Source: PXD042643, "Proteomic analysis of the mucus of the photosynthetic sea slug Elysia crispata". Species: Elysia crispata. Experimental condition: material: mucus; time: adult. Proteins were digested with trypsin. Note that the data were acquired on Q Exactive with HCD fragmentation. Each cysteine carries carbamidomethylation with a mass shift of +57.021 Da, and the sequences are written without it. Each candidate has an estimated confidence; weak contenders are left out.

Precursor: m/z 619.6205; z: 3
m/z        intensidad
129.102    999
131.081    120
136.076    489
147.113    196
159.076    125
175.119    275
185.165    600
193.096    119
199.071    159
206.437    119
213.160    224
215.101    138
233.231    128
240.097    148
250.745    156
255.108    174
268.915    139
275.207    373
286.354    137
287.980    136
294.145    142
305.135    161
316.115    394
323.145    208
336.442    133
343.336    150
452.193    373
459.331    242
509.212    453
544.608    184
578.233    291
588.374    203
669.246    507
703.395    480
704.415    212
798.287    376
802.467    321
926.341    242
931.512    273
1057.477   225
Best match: HGQEGCEQEVDEALKK
Conf.: 99%
Competing matches: -
Calculated monoisotopic mass: 1855.8370 Da
Mass error: +1.4 ppm
Share of listed intensity explained: 58%
Bond coverage: 12 of 15
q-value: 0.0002
Source protein: NADP-dependent oxidoreductase domain-containing protein (RRG08_018086, A0AAE0ZEC3)
Assignments: 129.102 y1-H2O | 147.113 y1 | 215.101 internal VD | 255.108 b5(2+) | 275.207 y2 | 305.135 b3-H2O | 316.115 internal DEA | 323.145 b3 | 452.193 b4 | 459.331 y4 | 509.212 b5 | 588.374 y5 | 669.246 b6 | 703.395 y6 | 798.287 b7 | 802.467 y7 | 926.341 b8 | 931.512 y8